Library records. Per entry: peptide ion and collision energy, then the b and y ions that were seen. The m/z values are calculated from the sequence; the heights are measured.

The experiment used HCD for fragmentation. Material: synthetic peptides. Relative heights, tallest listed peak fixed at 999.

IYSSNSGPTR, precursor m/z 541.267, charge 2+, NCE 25
175.119	10	y1
276.167	3	y2
277.155	327	b2
316.162	3	y6++
359.678	3	y7++
364.187	57	b3
373.219	24	y3
403.194	29	y8++
430.241	68	y4
451.219	5	b4
484.725	80	y9++
517.273	75	y5
565.262	11	b5
631.316	67	y6
652.294	9	b6
709.315	3	b7
718.348	125	y7
805.380	999	y8
806.368	270	b8
907.416	2	b9
968.443	155	y9

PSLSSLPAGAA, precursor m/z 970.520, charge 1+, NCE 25
298.176	38	b3
385.208	98	b4
386.203	999	y5
472.240	91	b5
499.287	103	y6
585.324	470	b6
673.352	31	y8
682.377	57	b7
753.414	117	b8
786.436	34	y9
810.436	40	b9
881.473	270	b10

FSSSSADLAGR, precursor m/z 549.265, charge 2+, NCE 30
175.119	27	y1
232.140	82	y2
235.108	313	b2
303.178	121	y3
322.140	20	b3
345.182	12	y7++
416.262	233	y4
432.215	7	y9++
475.731	10	y10++
531.289	226	y5
602.326	307	y6
682.268	8	b7
689.358	463	y7
776.390	429	y8
863.422	999	y9
950.454	490	y10

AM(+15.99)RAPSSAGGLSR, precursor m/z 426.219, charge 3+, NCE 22
175.119	13	y1
188.094	3	b3++
188.121	11	y3++
216.632	12	y4++
219.080	7	b2
223.613	52	b4++
245.143	59	y5++
262.151	77	y2
272.139	84	b5++
280.661	99	y6++
315.655	120	b6++
324.177	46	y7++
359.171	171	b7++
375.181	16	b3
375.235	69	y3
394.690	224	b8++
416.220	48	y9++
423.200	83	b9++
432.257	235	y4
446.218	97	b4
451.711	27	b10++
489.278	999	y5
508.253	6	b11++
529.789	68	y11++
543.271	3	b5
551.769	4	b12++
560.315	220	y6
603.306	54	y12++
630.303	94	b6
647.347	130	y7
717.335	144	b7
734.379	50	y8
788.372	51	b8
831.432	5	y9
845.393	7	b9
902.415	12	b10

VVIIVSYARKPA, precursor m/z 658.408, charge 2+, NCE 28
187.108	433	y2
199.144	712	b2
312.228	948	b3
315.203	62	y3
396.722	23	y7++
425.312	530	b4
446.256	130	y8++
471.304	76	y4
502.798	345	y9++
524.381	124	b5
542.341	193	y5
559.340	969	y10++
608.874	156	y11++
611.413	33	b6
613.885	53	b11++
705.404	325	y6
792.436	999	y7
891.505	972	y8
1001.614	52	b9
1004.589	510	y9
1117.673	288	y10
1129.709	248	b10

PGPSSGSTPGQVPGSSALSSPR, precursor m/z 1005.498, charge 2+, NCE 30
155.081	67	b2
175.119	43	y1
272.172	109	y2
339.166	147	b4
359.204	43	y3
426.198	37	b5
446.236	71	y4
570.252	59	b7
630.357	33	y6
671.299	194	b8
717.389	61	y7
768.352	32	b9
861.442	51	y9
928.461	81	y20++
953.432	107	b11
956.972	65	y21++
958.495	999	y10
1052.501	262	b12
1057.564	199	y11
1185.622	45	y12
1242.644	92	y13
1339.696	959	y14
1440.744	109	y15
1527.776	54	y16
1584.798	94	y17
1671.830	83	y18

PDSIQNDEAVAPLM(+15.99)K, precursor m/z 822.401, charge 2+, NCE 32
147.113	94	y1
213.087	318	b2
294.148	340	y2
300.119	655	b3
407.232	64	y3
413.203	124	b4
504.285	999	y4
541.262	130	b5
575.322	420	y5
655.305	49	b6
674.391	84	y6
745.428	80	y7
770.332	67	b7
874.470	67	y8
899.374	43	b8
970.411	96	b9
989.497	71	y9
1069.480	76	b10
1103.540	113	y10
1140.517	69	b11
1231.599	77	y11
1431.715	27	y13
1546.742	25	y14

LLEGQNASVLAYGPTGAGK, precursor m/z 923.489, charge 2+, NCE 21
147.113	34	y1
204.134	177	y2
227.175	210	b2
275.171	54	y3
332.193	123	y4
356.218	127	b3
413.239	38	b4
433.241	12	y5
530.293	240	y6
541.298	153	b5
587.315	999	y7
653.344	12	y14++
655.341	142	b6
717.373	29	y15++
726.378	261	b7
745.884	80	y16++
750.378	553	y8
810.405	307	y17++
813.410	83	b8
821.415	634	y9
866.947	55	y18++
912.479	209	b9
934.499	710	y10
1025.563	154	b10
1033.568	187	y11
1096.600	143	b11
1120.600	424	y12
1191.637	188	y13
1259.663	136	b12
1305.680	217	y14
1316.684	36	b13
1433.738	39	y15
1490.760	112	y16
1514.785	13	b15
1619.802	29	y17
1642.844	32	b17

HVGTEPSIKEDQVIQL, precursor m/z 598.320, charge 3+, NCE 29
132.102	440	y1
237.135	584	b2
260.160	717	y2
262.627	11	b5++
294.156	32	b3
373.245	103	y3
395.204	84	b4
475.259	17	b9++
524.246	763	b5
539.780	72	b10++
597.293	221	b11++
621.299	23	b6
661.323	699	b12++
708.331	146	b7
710.857	999	b13++
750.401	24	y13++
767.399	307	b14++
821.415	667	b8
831.428	84	b15++
949.510	137	b9
1078.553	66	b10
1193.580	38	b11
1321.638	15	b12

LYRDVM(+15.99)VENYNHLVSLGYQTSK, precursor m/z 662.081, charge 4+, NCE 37
147.113	461	y1
234.145	427	y2
274.645	120	b4++
324.179	104	b5++
335.193	671	y3
397.697	433	b6++
447.231	98	b7++
463.251	311	y4
548.283	649	b4
616.835	119	y11++
617.302	190	b15+++
626.314	295	y5
647.351	967	b5
650.306	96	b10++
673.857	98	y12++
683.336	989	y6
775.856	308	b12++
794.387	999	b6
796.420	361	y7
832.398	114	b13++
881.933	117	b14++
883.452	838	y8
893.455	232	b7
982.520	788	y9
1095.604	248	y10
1232.663	91	y11

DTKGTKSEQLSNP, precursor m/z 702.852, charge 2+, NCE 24
116.071	96	y1
217.082	17	b2
230.114	82	y2
317.146	46	y3
345.177	15	b3
430.230	19	y4
503.246	32	b5
544.783	34	b10++
558.288	13	y5
588.299	101	b11++
594.815	47	y11++
631.341	51	b6
645.320	999	b12++
847.416	19	b8
902.458	15	y8
975.474	42	b9
1060.527	54	y10
1088.558	73	b10
1175.590	93	b11
1289.633	30	b12

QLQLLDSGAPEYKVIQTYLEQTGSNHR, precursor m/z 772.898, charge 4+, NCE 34
175.119	416	y1
242.150	838	b2
257.130	29	y4++
285.641	69	y5++
312.178	139	y2
336.165	140	y6++
370.208	474	b3
400.194	83	y7++
426.221	133	y3
464.715	124	y8++
483.293	173	b4
513.253	216	y4
521.257	133	y9++
570.274	999	y5
596.377	36	b5
602.789	60	y10++
653.313	111	y11++
671.322	969	y6
711.404	75	b6
721.699	174	y18+++
722.378	79	b13++
745.378	80	y19+++
764.385	71	y20+++
771.912	28	b14++
773.884	124	y13++
793.396	68	y21+++
798.436	53	b7
799.381	806	y7
823.418	84	y14++
831.738	47	y22+++
855.457	65	b8
887.466	93	y15++
926.494	77	b9
928.423	894	y8
968.997	89	y16++
1033.519	41	y17++
1041.507	453	y9
1082.045	430	y18++
1145.602	30	b20++
1146.074	62	y20++
1189.590	125	y21++
1204.571	172	y10
1247.104	122	y22++
1303.646	64	y23++
1305.618	195	y11
1433.677	152	y12
1546.761	106	y13
1645.829	50	y14

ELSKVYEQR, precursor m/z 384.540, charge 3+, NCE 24
152.092	5	y2++
175.119	99	y1
216.614	4	y3++
243.134	12	b2
298.145	129	y4++
303.178	604	y2
347.680	25	y5++
411.727	225	y6++
432.220	979	y3
455.243	999	y7++
511.785	68	y8++
557.329	4	b5
595.283	730	y4
694.352	481	y5

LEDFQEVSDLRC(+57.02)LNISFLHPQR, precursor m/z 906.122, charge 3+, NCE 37
175.119	459	y1
243.134	608	b2
358.161	992	b3
400.230	742	y3
537.289	339	y4
650.373	147	y5
797.442	161	y6
827.454	999	y13++
884.474	323	y7
884.967	115	y14++
928.483	239	y15++
978.018	240	y16++
997.558	103	y8
1042.539	211	y17++
1106.568	162	y18++
1111.601	144	y9
1384.715	100	y11